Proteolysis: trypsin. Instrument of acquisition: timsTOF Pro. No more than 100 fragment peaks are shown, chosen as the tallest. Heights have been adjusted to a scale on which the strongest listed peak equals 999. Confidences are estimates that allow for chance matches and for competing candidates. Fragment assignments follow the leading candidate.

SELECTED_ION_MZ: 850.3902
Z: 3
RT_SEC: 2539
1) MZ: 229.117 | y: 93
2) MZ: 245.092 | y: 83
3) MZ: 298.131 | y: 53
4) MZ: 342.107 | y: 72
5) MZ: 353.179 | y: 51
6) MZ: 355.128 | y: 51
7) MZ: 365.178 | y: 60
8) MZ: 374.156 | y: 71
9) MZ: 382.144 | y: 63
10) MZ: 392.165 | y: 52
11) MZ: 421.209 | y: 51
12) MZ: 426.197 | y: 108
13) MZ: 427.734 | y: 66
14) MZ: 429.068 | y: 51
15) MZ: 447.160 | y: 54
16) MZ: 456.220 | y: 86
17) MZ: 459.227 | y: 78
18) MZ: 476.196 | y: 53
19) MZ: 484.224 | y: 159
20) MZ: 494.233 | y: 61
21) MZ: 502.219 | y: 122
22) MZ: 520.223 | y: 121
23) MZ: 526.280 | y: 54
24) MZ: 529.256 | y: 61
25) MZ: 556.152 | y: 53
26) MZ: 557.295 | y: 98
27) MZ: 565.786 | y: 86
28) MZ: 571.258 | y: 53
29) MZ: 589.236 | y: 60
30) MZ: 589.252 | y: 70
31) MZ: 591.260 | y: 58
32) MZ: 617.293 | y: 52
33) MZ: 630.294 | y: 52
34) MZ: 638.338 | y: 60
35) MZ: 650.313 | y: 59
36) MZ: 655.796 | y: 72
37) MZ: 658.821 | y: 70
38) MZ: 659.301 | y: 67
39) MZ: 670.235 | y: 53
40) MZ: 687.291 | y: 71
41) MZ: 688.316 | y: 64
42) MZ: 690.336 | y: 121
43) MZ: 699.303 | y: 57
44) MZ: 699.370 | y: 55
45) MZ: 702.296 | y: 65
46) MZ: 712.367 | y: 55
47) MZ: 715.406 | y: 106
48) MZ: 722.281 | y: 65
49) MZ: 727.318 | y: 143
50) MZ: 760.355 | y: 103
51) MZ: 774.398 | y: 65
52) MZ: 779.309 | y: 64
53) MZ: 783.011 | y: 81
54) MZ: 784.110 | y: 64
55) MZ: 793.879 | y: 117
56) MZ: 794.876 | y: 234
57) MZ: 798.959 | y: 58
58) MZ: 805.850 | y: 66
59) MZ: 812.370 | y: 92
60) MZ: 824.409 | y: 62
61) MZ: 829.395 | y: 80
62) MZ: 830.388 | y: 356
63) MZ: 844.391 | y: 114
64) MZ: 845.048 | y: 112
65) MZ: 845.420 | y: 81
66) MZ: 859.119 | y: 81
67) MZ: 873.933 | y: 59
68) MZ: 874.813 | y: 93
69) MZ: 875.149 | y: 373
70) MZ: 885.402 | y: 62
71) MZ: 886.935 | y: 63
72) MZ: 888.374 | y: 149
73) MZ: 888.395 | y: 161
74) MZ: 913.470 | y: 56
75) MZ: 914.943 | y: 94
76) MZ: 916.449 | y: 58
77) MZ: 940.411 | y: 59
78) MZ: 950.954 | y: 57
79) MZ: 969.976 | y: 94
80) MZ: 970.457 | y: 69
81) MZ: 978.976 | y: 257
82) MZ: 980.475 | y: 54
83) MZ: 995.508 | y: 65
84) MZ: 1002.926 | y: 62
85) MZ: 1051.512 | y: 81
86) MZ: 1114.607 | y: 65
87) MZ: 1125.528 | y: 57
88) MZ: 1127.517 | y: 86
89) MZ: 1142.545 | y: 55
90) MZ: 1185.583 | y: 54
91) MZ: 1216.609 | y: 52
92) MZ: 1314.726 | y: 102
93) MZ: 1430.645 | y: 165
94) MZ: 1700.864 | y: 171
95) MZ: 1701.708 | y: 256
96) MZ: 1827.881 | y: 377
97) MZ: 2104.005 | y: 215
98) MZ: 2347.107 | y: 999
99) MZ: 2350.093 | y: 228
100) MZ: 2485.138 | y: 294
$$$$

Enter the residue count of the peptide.
24 residues long.

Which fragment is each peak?
484.224 -> y4, 571.258 -> y5, 702.296 -> y6, 888.374 -> y7, 494.233 -> y8++, 1430.645 -> y13, 793.879 -> y15++, 829.395 -> y16++, 1827.881 -> y18, 1125.528 -> y21++, 2347.107 -> y22, 447.160 -> b4, 722.281 -> b6, 779.309 -> b7, 969.976 -> y19-NH3++, 844.391 -> p-H2O+++, 392.165 -> int PM(+15.99)F, 520.223 -> int PM(+15.99)FQ

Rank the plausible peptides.
DSPM(+15.99)FQGLAGVGGVETVWMSHGDR
Match probability: 0.99
Other candidates: none

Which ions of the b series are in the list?
b4, b6 and b7.

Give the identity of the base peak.
m/z 2347.107 = y22; the last 22 residues (PMFQGLAGVGGVETVWMSHGDR), charge 1+.

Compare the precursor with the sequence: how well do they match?
Calculated m/z 850.3898 implies an error of +0.5 ppm.